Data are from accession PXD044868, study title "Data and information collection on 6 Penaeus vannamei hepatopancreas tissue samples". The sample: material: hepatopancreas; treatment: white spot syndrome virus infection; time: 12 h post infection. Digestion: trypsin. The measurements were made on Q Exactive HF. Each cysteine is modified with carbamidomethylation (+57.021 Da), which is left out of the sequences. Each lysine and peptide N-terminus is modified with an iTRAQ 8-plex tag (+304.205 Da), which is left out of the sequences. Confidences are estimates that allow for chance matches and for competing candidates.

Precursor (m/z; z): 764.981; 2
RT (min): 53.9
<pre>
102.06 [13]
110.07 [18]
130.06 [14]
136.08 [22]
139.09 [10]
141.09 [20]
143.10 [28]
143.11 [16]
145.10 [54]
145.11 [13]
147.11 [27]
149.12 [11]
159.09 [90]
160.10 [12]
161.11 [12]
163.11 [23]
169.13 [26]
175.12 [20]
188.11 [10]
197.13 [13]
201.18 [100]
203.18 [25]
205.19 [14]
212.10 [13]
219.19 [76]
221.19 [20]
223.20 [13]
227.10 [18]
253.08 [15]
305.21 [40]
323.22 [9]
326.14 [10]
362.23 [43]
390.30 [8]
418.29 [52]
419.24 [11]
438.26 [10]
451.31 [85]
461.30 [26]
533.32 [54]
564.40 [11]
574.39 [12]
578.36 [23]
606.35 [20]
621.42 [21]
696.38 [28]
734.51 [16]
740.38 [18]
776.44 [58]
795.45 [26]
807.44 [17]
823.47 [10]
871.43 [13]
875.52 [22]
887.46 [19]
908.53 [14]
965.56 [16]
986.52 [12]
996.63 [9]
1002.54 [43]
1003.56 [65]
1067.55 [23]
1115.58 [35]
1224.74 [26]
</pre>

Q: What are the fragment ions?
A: 451.31 y1 | 564.40 y2 | 621.42 y3 | 734.51 y4 | 996.63 y6 | 418.29 b1 | 533.32 b2 | 696.38 b3 | 795.45 b4 | 908.53 b5 | 965.56 b6 | 390.30 a1 | 136.08 Imm-Y | 305.21 tag ion

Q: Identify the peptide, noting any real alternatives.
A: LDYVLGLK (0.99)
Further peaks fit a co-eluting peptide: GVISDPELLPVTSM[+15.9949]TFLR (3+, m/z 765.76): 175.12 y1 | 461.30 b2 | 574.39 b3 | 776.44 b5 | 871.43 y7 | 1002.54 b7 | 1067.55 y9